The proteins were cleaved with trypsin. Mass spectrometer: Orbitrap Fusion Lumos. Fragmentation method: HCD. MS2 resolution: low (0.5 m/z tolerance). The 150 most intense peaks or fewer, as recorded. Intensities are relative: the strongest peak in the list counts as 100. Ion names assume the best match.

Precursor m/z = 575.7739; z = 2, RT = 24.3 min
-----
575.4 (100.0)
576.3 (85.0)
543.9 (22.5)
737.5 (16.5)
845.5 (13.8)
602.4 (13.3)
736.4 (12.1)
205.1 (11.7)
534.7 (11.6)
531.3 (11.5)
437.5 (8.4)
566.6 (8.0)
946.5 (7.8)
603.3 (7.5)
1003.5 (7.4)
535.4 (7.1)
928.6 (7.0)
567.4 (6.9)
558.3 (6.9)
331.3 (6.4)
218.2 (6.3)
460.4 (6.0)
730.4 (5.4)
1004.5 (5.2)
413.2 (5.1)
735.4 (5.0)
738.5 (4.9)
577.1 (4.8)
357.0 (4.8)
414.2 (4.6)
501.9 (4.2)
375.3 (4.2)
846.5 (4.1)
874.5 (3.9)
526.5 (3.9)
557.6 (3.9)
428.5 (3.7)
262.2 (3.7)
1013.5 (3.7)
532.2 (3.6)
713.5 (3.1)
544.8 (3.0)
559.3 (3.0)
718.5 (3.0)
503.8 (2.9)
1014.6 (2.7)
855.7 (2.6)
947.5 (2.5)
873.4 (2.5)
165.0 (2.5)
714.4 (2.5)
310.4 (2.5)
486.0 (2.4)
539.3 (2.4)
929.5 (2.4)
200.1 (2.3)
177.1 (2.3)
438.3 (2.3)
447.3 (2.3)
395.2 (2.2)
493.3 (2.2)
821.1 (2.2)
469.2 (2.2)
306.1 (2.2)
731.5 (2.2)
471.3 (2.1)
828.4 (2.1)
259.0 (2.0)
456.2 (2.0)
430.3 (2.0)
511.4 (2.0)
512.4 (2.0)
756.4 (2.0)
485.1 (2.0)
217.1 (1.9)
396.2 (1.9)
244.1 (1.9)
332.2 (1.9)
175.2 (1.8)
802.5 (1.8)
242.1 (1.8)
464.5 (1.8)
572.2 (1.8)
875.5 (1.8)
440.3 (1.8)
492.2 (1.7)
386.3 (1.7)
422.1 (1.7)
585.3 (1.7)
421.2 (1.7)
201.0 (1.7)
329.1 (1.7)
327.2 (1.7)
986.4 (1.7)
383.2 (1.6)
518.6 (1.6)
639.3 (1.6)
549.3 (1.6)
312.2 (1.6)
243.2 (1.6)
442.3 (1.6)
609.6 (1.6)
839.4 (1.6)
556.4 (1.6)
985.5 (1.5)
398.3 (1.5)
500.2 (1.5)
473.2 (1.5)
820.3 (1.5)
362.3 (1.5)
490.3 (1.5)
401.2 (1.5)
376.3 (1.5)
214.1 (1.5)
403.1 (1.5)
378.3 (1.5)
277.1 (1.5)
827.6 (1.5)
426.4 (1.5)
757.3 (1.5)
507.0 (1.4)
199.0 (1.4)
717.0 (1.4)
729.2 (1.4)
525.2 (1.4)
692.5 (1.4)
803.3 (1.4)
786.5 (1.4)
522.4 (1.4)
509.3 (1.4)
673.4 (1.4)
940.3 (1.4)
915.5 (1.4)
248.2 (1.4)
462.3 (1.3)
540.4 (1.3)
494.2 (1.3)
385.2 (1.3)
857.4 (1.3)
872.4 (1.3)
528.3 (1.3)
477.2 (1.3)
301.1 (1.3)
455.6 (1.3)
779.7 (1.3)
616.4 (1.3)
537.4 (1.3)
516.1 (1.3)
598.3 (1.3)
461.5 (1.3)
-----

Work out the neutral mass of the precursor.
The value is 1149.533 Da, the product of (m/z − 1.00728) and 2.

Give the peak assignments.
218.2,y2 +AK
331.3,y3 +L
460.4,y4 +E
531.3,y5 +A
602.4,y6 +A
730.4,y7 +Q
845.5,y8 +D
946.5,y9 +T
1003.5,y10 +G
205.1,b2 +M(ox)G
306.1,b3 +T
421.2,b4 +D
549.3,b5 +Q
820.3,b8 +AAE
442.3,y4-H2O
713.5,y7-NH3
828.4,y8-NH3
985.5,y10-H2O
403.1,b4-H2O
915.5,b9-H2O
177.1,a2
566.6,prec-H2O²⁺
461.5,y4 M+1
731.5,y7 M+1
846.5,y8 M+1
947.5,y9 M+1

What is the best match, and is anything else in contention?
M(ox)GTDQAAELAK [confident, 99%]

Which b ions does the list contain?
b2, b3, b4, b5 and b8.

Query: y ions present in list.
y2, y3, y4, y5, y6, y7, y8, y9 and y10.

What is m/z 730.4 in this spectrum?
m/z 730.4 is identified as y7, representing the last 7 residues (QAAELAK), charge 1+.

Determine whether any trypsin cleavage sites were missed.
None were missed.